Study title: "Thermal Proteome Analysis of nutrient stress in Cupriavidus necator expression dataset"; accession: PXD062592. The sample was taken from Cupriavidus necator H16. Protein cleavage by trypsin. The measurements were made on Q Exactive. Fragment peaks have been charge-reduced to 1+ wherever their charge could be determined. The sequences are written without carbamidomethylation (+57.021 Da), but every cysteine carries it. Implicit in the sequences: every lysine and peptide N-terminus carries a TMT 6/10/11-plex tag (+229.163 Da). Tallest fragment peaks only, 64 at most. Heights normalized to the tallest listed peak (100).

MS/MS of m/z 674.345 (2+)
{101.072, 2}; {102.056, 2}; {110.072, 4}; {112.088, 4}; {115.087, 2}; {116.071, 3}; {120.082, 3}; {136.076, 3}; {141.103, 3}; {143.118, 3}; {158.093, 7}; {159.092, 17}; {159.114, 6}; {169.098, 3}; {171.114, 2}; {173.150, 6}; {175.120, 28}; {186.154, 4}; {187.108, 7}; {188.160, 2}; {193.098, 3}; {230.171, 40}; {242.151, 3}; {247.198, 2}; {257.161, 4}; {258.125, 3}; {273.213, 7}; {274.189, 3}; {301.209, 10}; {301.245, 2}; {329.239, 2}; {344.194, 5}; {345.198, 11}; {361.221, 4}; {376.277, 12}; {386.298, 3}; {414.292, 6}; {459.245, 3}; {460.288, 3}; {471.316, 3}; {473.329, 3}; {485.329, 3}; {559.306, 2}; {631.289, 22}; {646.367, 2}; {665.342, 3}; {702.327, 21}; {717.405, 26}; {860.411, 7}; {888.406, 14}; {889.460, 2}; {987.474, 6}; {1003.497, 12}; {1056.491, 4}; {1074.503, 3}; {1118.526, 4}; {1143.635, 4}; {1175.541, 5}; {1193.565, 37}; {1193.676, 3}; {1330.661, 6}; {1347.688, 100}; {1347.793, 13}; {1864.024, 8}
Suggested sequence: DNGDAWVSVR
Confidence: very strong
Molecular formula: C55[13C]4H91N16[15N]O19 | Monoisotopic mass: 1346.6782 Da | Matched intensity: 64% | Backbone bonds with an ion: 8 of 9 | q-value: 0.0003 | Organism: Cupriavidus necator
Matched peaks:
m/z 1347.688: p
m/z 230.171: tag ion
m/z 175.120: y1
m/z 717.405: y6
m/z 631.289: b4
m/z 702.327: b5
m/z 159.092: W immonium
m/z 888.406: b6
m/z 1003.497: y9
m/z 345.198: b1
m/z 158.093: y1-NH3
m/z 860.411: a6
m/z 987.474: b7
m/z 344.194: y3-NH3
m/z 112.088: R-NH3 immonium
m/z 257.161: y2-NH3
m/z 1056.491: b8-H2O
m/z 361.221: y3
m/z 274.189: y2
m/z 1074.503: b8
m/z 665.342: p-H2O^2
m/z 460.288: y4
m/z 459.245: b2
m/z 646.367: y5
m/z 889.460: y8